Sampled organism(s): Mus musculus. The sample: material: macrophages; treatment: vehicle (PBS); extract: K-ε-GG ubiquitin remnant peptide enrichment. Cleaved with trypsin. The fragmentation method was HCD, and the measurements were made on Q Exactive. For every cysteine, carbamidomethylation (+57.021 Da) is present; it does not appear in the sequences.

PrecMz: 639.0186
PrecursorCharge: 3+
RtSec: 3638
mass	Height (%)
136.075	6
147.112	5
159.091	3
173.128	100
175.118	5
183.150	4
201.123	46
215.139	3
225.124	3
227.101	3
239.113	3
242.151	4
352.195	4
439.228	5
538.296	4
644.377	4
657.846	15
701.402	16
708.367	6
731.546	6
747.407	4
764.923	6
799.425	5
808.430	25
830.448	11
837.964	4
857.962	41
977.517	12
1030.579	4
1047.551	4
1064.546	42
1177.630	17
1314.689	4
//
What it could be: {"SLVSLTHLSFEGNK[GG]LR": "99%"}
Modifications: a diglycine remnant of ubiquitin on K14; Mass error: +0.9 ppm; Explained intensity: 87%; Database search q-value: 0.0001; Protein match: Toll-like receptor 13 (Tlr13, Q6R5N8); Protein positions: 245-260; Species: Mus musculus; Observed mass: 1914.034 Da
Assigned peaks: {"173.13": "a2", "175.12": "y1", "201.12": "b2", "215.14": "internal LT", "239.11": "internal TH", "352.20": "internal LTH", "439.23": "internal SLTH", "644.38": "y4", "657.85": "y10++", "701.40": "y5", "708.37": "y11++", "764.92": "y12++", "799.43": "y13-H2O++", "808.43": "y13++", "830.45": "y6", "857.96": "y14++", "977.52": "y7", "1064.55": "y8", "1177.63": "y9", "1314.69": "y10"}